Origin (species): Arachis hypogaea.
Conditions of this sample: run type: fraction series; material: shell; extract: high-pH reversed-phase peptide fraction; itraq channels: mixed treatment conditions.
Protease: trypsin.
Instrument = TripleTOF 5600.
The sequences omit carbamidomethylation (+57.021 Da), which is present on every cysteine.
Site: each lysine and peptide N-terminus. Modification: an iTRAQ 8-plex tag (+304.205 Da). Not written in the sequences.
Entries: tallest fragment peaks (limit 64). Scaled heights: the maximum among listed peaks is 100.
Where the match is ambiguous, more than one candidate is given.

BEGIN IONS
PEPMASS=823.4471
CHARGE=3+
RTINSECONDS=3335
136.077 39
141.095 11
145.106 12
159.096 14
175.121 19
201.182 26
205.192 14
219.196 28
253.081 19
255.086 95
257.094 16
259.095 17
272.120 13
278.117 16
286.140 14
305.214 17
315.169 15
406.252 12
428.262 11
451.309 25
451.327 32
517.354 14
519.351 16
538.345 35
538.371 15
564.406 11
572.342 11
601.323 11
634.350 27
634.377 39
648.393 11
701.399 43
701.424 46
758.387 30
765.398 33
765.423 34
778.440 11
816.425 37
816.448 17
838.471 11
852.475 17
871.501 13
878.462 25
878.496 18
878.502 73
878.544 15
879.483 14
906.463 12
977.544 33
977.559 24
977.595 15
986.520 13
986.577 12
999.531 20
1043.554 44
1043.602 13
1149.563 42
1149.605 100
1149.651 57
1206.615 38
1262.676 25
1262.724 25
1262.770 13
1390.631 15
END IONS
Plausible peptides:
#1 TIDMLVGDIYGGLDYSK [very strong, 99%]
Modifications: only the fixed ones
Formula: C97[13C]14H178N24[15N]2O34S
Calculated mass: 2467.3130 Da
Cleavages seen: 12 of 16
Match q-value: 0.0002
Neutral mass: 2467.319 Da
Peak assignments: 451.33 = y1, 538.35 = y2, 701.42 = y3, 816.45 = y4, 1043.55 = y7, 1206.62 = y8, 852.48 = y13^2, 519.35 = b2, 634.38 = b3, 765.42 = b4, 878.50 = b5, 977.56 = b6, 1149.61 = b8, 1262.68 = b9, 278.12 = internal YGG, 286.14 = internal GDI, 136.08 = imm Y, 305.21 = intact tag